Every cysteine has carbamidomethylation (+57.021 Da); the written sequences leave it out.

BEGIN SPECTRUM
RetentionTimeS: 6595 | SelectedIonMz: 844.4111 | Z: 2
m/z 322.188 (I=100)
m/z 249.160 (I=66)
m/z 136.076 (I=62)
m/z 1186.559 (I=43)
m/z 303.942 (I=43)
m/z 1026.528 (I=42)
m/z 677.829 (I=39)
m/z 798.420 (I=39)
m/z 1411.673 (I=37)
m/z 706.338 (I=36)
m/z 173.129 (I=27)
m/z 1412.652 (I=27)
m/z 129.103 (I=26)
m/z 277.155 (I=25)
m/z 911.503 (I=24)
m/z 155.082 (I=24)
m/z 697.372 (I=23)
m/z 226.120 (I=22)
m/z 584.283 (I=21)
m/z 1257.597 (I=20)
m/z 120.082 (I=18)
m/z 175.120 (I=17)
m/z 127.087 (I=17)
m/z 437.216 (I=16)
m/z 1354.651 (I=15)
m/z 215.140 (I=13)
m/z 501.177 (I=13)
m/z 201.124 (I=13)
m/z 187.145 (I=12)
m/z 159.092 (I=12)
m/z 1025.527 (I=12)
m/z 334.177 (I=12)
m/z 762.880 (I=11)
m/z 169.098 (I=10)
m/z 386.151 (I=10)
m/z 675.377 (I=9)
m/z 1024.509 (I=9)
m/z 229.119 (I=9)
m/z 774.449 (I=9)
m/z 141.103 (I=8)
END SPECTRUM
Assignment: YLGPACDLTLFDFR, probability 99%
Mods: only the fixed ones
Molecular formula: C78H114N18O22S
Mass error: +0.0 ppm
Share of listed intensity explained: 81%
Protein's organism: Mus musculus
Fragment assignments: 322.19 y2, 249.16 a2, 136.08 Y immonium, 1186.56 y9, 1026.53 y8, 677.83 y11++, 798.42 y6, 1411.67 y12, 706.34 y12++, 277.16 b2, 911.50 y7, 155.08 int GP, 697.37 y5, 226.12 int GPA, 584.28 y4, 1257.60 y10, 120.08 F immonium, 175.12 y1, 127.09 int GP-CO, 437.22 y3, 1354.65 y11, 215.14 int LT, 201.12 int DL-CO, 187.15 int LT-CO, 334.18 b3, 762.88 y13++, 169.10 int PA, 386.15 int GPAC, 229.12 int DL, 141.10 int PA-CO

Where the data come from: Species: Mus musculus. Experimental condition: genotype: wild type; health: healthy. Digestion: trypsin. Acquisition: HCD on Q Exactive HF-X.